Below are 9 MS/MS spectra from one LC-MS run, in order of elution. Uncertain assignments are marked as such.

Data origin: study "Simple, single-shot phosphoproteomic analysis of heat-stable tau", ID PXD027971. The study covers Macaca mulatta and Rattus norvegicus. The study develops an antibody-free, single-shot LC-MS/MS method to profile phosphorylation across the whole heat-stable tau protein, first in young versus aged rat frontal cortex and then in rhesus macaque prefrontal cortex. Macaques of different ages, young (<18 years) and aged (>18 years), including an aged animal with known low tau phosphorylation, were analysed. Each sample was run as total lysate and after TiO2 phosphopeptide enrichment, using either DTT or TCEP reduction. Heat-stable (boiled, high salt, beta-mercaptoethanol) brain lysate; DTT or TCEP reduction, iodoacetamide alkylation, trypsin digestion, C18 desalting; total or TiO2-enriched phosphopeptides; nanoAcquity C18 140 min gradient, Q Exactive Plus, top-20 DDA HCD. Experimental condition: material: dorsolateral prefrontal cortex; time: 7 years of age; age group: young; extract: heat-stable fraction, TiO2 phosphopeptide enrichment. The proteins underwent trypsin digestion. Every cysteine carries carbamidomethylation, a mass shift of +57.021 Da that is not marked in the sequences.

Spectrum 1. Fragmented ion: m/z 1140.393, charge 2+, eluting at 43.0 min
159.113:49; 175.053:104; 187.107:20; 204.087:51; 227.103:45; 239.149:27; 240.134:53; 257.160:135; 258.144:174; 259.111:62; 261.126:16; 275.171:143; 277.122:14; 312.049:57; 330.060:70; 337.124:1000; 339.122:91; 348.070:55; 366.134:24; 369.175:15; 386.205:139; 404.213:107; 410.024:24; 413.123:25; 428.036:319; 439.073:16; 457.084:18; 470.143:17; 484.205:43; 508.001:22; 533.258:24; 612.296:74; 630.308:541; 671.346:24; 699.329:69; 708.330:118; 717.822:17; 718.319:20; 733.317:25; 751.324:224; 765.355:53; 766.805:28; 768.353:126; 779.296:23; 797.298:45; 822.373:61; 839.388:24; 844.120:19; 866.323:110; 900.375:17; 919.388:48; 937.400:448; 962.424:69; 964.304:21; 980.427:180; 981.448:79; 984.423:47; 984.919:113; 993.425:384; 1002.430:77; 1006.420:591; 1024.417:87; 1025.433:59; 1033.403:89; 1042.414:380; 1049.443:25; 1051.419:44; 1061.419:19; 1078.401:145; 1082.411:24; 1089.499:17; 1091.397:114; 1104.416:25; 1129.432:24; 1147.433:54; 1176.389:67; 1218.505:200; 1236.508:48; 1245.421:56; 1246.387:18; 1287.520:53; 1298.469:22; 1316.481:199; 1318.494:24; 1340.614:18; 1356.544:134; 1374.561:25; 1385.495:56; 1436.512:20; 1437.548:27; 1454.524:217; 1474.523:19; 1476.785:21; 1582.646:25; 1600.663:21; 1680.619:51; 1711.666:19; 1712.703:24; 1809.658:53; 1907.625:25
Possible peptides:
* SVYSDRGGDS[Phospho]PDS[Phospho]S[Phospho]PEEQK, 99%
Chemical formula: C82H129N24O46P3
Backbone bonds with an ion: 12 of 18
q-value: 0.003
Observed mass: 2278.771 Da
Fragment annotation: 1006.420 (b(10)-H3PO4); 630.308 (y(5)); 937.400 (b(9)); 1218.505 (b(12)-H3PO4); 1316.481 (b(12)); 258.144 (y(2)-NH3); 1078.401 (y(9)-H3PO4); 275.171 (y(2)); 386.205 (y(3)-H2O); 257.160 (y(2)-H2O); 708.330 (b(6)); 1091.397 (prec-H3PO4^2); 866.323 (y(7)-H3PO4); 404.213 (y(3)); 612.296 (y(5)-H2O); 699.329 (y(6)-H3PO4); 1176.389 (y(9)); 822.373 (b(8)); 1385.495 (b(13)-H3PO4); 765.355 (b(7)); 159.113 (a(2)); 919.388 (b(9)-H2O); 227.103 (internal-PE); 797.298 (y(6)); 484.205 (internal-PEEQ); 1907.625 (b(17)-H3PO4); 533.258 (y(4)); 779.296 (y(6)-H2O); 1298.469 (b(12)-H2O); 964.304 (y(7)); 187.107 (b(2))

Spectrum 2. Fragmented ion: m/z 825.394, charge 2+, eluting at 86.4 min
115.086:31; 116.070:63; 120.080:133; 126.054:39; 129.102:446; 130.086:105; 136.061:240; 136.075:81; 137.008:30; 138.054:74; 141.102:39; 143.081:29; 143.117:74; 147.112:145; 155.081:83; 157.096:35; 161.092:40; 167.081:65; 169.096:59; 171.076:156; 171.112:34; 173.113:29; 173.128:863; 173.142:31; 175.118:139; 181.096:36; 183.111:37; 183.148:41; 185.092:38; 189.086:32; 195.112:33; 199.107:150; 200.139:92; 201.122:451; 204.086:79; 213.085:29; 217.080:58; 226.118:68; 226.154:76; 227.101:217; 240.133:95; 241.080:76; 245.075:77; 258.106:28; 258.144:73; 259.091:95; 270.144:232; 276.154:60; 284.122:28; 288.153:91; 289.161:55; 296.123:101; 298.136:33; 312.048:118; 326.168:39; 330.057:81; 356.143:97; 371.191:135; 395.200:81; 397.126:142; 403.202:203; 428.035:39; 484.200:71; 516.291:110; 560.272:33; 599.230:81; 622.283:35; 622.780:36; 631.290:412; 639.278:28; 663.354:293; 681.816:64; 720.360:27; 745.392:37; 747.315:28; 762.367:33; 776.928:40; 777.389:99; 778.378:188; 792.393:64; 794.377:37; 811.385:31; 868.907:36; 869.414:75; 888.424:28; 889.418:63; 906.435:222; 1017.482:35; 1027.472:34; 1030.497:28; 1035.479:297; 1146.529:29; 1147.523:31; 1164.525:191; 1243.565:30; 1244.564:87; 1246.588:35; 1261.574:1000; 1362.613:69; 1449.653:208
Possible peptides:
* SISTPEEQDFINNR, 99%
Chemical formula: C69H108N20O27
Backbone bonds with an ion: 12 of 13
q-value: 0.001
Observed mass: 1648.773 Da
Cleavage: one end was not made by the enzyme
Fragment annotation: 1261.574 (y(10)); 173.128 (a(2)); 201.122 (b(2)); 631.290 (y(10)^2); 1035.479 (y(8)); 663.354 (y(5)); 270.144 (b(3)-H2O); 906.435 (y(7)); 227.101 (internal-PE); 1449.653 (y(12)); 403.202 (y(3)); 1164.525 (y(9)); 778.378 (y(6)); 171.076 (internal-ST-H2O); 199.107 (internal-TP); 175.118 (y(1)); 371.191 (b(4)-H2O); 120.080 (imm. F); 516.291 (y(4)); 356.143 (internal-PEE); 259.091 (internal-EE); 288.153 (b(3)); 599.230 (internal-PEEQD); 241.080 (internal-EE-H2O); 484.200 (internal-PEEQ); 1362.613 (y(11)); 681.816 (y(11)^2); 889.418 (y(7)-NH3); 289.161 (y(2)); 161.092 (internal-ST-CO); 183.111 (b(2)-H2O); 181.096 (internal-TP-H2O); 622.780 (y(10)-NH3^2); 622.283 (y(10)-H2O^2); 171.112 (internal-TP-CO); 189.086 (internal-ST); 1243.565 (y(10)-H2O); 888.424 (y(7)-H2O); 258.106 (internal-EQ)

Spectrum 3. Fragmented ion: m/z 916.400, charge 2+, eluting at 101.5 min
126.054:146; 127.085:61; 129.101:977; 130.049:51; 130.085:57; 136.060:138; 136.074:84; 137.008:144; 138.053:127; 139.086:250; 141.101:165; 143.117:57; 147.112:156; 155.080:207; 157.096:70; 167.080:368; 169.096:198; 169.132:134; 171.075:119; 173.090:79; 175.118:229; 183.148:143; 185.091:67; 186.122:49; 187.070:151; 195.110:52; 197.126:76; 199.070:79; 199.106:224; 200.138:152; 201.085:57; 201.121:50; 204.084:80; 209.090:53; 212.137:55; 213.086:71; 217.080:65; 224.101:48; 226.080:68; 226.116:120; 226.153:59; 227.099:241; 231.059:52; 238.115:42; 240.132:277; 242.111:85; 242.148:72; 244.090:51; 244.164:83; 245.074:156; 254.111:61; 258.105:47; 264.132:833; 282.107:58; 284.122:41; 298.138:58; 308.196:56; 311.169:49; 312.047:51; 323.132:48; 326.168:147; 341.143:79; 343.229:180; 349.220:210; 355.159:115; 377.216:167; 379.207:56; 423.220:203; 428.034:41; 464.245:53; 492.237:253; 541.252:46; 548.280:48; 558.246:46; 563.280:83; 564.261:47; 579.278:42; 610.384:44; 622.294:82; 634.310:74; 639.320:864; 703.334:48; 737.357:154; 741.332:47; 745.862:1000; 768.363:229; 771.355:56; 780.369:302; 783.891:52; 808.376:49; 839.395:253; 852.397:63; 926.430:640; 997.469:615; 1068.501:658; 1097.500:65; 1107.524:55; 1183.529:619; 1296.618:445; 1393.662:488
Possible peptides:
* SSS[Phospho]PPIDAASAEPYGFR, 90%
Chemical formula: C77H115N20O30P
Backbone bonds with an ion: 12 of 16
Observed mass: 1830.785 Da
Cleavage: one end was not made by the enzyme
Fragment annotation: 745.862 (y(14)^2); 639.320 (y(5)); 1068.501 (y(10)); 926.430 (y(8)); 1183.529 (y(11)); 997.469 (y(9)); 1393.662 (y(13)); 1296.618 (y(12)); 780.369 (y(15)-H3PO4^2); 839.395 (y(7)); 227.099 (internal-EP); 175.118 (y(1)); 768.363 (y(6)); 199.106 (internal-EP-CO); 423.220 (internal-PPID); 737.357 (y(14)-NH3^2); 187.070 (internal-DA); 326.168 (internal-PID); 136.074 (imm. Y); 622.294 (y(5)-NH3); 341.143 (b(4)-H3PO4); 173.090 (internal-AE-CO); 298.138 (internal-AEP); 201.085 (internal-AE); 308.196 (internal-PPI); 379.207 (y(3)); 209.090 (internal-EP-H2O); 195.110 (internal-PP); 244.090 (b(3)-H3PO4); 808.376 (b(9)-H3PO4); 258.105 (internal-DAA)

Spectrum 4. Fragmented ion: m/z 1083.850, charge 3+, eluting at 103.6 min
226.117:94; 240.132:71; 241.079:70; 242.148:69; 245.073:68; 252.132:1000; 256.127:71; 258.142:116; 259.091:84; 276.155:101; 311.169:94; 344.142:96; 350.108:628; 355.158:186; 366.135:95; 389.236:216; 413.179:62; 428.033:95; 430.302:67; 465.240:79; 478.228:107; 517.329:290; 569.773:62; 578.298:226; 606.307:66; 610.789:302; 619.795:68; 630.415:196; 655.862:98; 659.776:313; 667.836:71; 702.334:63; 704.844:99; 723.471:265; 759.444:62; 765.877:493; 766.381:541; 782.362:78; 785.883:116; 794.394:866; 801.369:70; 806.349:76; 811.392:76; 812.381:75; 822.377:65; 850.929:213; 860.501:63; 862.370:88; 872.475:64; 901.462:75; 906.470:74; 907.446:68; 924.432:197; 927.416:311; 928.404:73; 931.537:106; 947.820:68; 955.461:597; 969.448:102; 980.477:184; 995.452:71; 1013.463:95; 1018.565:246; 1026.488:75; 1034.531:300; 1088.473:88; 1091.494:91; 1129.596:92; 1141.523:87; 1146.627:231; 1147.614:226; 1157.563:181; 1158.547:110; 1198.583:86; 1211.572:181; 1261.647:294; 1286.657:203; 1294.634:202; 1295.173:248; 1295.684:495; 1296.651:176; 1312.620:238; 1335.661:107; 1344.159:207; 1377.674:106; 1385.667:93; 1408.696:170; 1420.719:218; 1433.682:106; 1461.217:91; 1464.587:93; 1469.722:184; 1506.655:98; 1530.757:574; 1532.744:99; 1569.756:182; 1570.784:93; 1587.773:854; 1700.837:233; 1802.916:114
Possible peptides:
* NVPAT[Phospho]PPRTGSPLT[Phospho]IGPGN[Deamidated]DQSATEIKIEK, 85%
Chemical formula: C133H223N37O53P2
Backbone bonds with an ion: 16 of 29
Observed mass: 3248.528 Da
Fragment annotation: 794.394 (y(15)^2); 1587.773 (y(15)); 350.108 (internal-PAT[Phospho]); 1530.757 (y(14)); 766.381 (y(14)^2 isotope); 1295.684 (y(25)-H3PO4^2 isotope); 765.877 (y(14)^2); 1261.647 (y(11)); 517.329 (y(4)); 1295.173 (y(25)-H3PO4^2); 1018.565 (y(9)); 1700.837 (y(16)); 1146.627 (y(10)); 389.236 (y(3)); 850.929 (y(16)^2); 1344.159 (y(25)^2); 630.415 (y(5)); 1469.722 (y(28)-H3PO4^2); 1569.756 (y(15)-H2O); 258.142 (y(2)-H2O); 785.883 (y(15)-NH3^2); 1335.661 (y(25)-NH3^2); 931.537 (y(8)); 1433.682 (y(13)); 276.155 (y(2)); 311.169 (b(3)); 1385.667 (y(26)-H3PO4^2); 1129.596 (y(10)-NH3); 465.240 (b(5)-H3PO4); 811.392 (b(16)-H3PO4^2); 928.404 (b(18)-H2O^2); 860.501 (y(7)); 759.444 (y(6))

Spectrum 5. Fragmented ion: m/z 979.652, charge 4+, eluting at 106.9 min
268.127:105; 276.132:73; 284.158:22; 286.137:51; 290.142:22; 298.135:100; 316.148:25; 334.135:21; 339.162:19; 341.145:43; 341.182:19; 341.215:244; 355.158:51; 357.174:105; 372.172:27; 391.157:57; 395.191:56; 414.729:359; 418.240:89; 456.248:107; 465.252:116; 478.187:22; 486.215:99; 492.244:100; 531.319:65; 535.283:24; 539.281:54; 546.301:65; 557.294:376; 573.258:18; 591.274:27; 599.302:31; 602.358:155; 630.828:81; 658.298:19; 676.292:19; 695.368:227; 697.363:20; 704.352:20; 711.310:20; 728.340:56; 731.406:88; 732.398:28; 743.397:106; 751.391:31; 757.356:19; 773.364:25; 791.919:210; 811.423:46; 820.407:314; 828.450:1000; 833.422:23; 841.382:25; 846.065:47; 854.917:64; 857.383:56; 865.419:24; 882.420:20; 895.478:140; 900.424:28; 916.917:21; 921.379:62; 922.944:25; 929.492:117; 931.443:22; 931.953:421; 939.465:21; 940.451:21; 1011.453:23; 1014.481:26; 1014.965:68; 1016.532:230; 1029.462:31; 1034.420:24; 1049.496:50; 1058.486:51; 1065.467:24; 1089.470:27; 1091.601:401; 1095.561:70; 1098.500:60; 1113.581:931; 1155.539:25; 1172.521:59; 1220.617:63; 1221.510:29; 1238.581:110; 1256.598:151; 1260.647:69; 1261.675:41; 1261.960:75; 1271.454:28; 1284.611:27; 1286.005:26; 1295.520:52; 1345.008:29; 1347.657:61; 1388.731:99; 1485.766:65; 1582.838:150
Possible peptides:
* GFADSLEQTNHEKDS[Phospho]ESSNDDTS[Phospho]FPSTPEAIKDR as its M+1 isotope, 10%
* GFADSLEQTNHEKDS[Phospho]ESS[Phospho]NDDTSFPSTPEAIKDR as its M+1 isotope, 5%
* GFADSLEQTNHEKDS[Phospho]ES[Phospho]SNDDTSFPSTPEAIKDR as its M+1 isotope, 5%
* GFADSLEQTNHEKDSES[Phospho]SNDDTS[Phospho]FPSTPEAIKDR as its M+1 isotope, 5%
The doubt is over which residue is modified.
Observed mass: 3914.579 Da (M+1 peak)
Fragment annotation, assuming the first: 828.450 (y(7)); 1113.581 (y(10)); 557.294 (y(10)^2); 414.729 (y(7)^2); 1016.532 (y(9)); 602.358 (y(5)); 929.492 (y(8)); 465.252 (y(8)^2); 456.248 (y(8)-H2O^2); 268.127 (internal-PST-H2O); 298.135 (internal-PEA); 418.240 (y(3)); 731.406 (y(6)); 630.828 (y(11)^2); 276.132 (b(3)); 1095.561 (y(10)-H2O); 1260.647 (y(11)); 531.319 (y(4)); 391.157 (b(4)); 286.137 (internal-PST); 811.423 (y(7)-NH3); 591.274 (b(6)); 316.148 (internal-DSL); 773.364 (y(14)-H3PO4^2); 290.142 (y(2)); 478.187 (b(5)); 334.135 (internal-FAD); 573.258 (b(6)-H2O)

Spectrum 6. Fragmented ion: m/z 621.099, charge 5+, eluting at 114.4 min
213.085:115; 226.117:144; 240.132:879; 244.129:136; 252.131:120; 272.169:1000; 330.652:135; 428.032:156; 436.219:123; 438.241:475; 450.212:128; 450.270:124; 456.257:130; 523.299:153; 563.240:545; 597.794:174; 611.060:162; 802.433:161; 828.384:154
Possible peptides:
* GDKDFPPAAAQVAHQKPHASMDKHPS[Phospho]PR as its M+1 isotope, 60%
Observed mass: 3100.459 Da (M+1 peak)
Fragment annotation: 272.169 (y(2)); 240.132 (internal-PAA); 563.240 (b(5)); 438.241 (y(4)-H3PO4); 828.384 (b(8)); 244.129 (internal-DK); 330.652 (b(6)^2); 450.212 (b(9)^2)

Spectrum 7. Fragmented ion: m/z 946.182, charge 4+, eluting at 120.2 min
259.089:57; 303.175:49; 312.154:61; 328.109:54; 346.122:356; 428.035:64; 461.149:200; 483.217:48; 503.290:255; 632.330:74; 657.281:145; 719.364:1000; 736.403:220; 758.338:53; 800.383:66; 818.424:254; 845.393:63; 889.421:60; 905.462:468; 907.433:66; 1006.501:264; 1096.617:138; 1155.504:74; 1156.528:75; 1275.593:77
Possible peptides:
* KTQQLHPVLQKPS[Phospho]VFGDDSDDDDETSVSESLQR as its M+1 isotope, 45%
* KTQQLHPVLQKPSVFGDDS[Phospho]DDDDETSVSESLQR as its M+1 isotope, 35%
* KTQQLHPVLQ[Deamidated]KPS[Phospho]VFGDDSDDDDETSVSESLQR, 10%
Observed mass: 3780.699 Da (M+1 peak)
Fragment annotation, assuming the first: 719.364 (y(6)); 905.462 (y(8)); 346.122 (internal-DET); 1006.501 (y(9)); 503.290 (y(4)); 818.424 (y(7)); 736.403 (b(6)); 461.149 (internal-DDET); 632.330 (y(5)); 328.109 (internal-DET-H2O); 303.175 (y(2))

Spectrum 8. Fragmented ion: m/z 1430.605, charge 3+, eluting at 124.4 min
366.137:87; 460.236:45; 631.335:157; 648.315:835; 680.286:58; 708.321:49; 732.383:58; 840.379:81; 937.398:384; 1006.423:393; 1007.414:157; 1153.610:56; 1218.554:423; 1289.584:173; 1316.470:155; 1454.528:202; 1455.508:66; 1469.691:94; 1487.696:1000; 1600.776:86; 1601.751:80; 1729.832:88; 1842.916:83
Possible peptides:
* SVYSDRGGDS[Phospho]PDSS[Phospho]PEEQKS[Phospho]VIEIPTAPMENVPSTESK, 45%
* SVYSDRGGDS[Phospho]PDS[Phospho]S[Phospho]PEEQKSVIEIPTAPMENVPSTESK, 35%
* SVYSDRGGDS[Phospho]PDS[Phospho]SPEEQKS[Phospho]VIEIPTAPMENVPSTESK, 5%
The doubt is over which residue is modified.
Observed mass: 4288.793 Da
Fragment annotation, assuming the first: 1487.696 (y(14)); 648.315 (y(6)); 1218.554 (y(11)); 1006.423 (b(10)-H3PO4); 937.398 (b(9)); 1289.584 (y(12)); 1316.470 (b(12)); 1469.691 (y(14)-H2O); 1729.832 (y(16)); 1600.776 (y(15)); 1842.916 (y(17)); 708.321 (b(6))

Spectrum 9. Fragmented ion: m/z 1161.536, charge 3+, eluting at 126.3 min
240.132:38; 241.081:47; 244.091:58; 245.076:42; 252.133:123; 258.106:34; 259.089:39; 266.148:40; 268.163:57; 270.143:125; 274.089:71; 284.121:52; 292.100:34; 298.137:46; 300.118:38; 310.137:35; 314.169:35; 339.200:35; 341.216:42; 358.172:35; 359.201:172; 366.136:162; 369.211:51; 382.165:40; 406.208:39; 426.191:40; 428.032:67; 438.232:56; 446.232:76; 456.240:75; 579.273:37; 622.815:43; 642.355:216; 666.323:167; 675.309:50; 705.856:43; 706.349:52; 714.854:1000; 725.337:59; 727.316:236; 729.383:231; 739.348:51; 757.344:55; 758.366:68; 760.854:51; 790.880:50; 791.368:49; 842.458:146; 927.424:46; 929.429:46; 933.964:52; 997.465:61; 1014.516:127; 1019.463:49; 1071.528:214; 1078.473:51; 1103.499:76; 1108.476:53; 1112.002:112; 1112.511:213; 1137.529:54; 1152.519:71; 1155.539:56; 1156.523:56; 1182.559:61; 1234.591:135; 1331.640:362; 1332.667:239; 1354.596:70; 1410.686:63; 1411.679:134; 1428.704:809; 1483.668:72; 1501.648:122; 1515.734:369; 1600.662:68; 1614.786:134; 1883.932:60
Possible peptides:
* SSPGLYTS[Phospho]PGQDSLQ[Deamidated]PTAVSPPYGGDISPVSPSR, 20%
* SSPGLYTS[Phospho]PGQ[Deamidated]DSLQPTAVSPPYGGDISPVSPSR, 20%
* SSPGLYTS[Phospho]PGQDSLQPTAVSPPYGGDISPVSPSR as its M+1 isotope, 15%
* SS[Phospho]PGLYTSPGQDSLQPTAVSPPYGGDISPVSPSR as its M+1 isotope, 15%
Observed mass: 3481.586 Da
Fragment annotation, assuming the first: 714.854 (y(14)^2); 1428.704 (y(14)); 1515.734 (y(15)); 1331.640 (y(13)); 729.383 (y(7)); 642.355 (y(6)); 1071.528 (y(11)); 359.201 (y(3)); 666.323 (y(13)^2); 842.458 (y(8)); 1234.591 (y(12)); 1614.786 (y(16)); 1411.679 (y(14)-NH3); 1014.516 (y(10)); 270.143 (internal-PTA); 252.133 (internal-PTA-H2O); 1501.648 (b(15)-H3PO4); 446.232 (y(4)); 456.240 (internal-PTAVS); 758.366 (y(15)^2); 1410.686 (y(14)-H2O); 1883.932 (y(19)); 244.091 (internal-QD); 268.163 (internal-PGL); 1155.539 (prec-H2O^3); 933.964 (y(19)-NH3^2); 706.349 (b(7)); 369.211 (internal-PTAV); 929.429 (b(10)-H3PO4); 705.856 (y(14)-H2O^2); 358.172 (internal-PPY)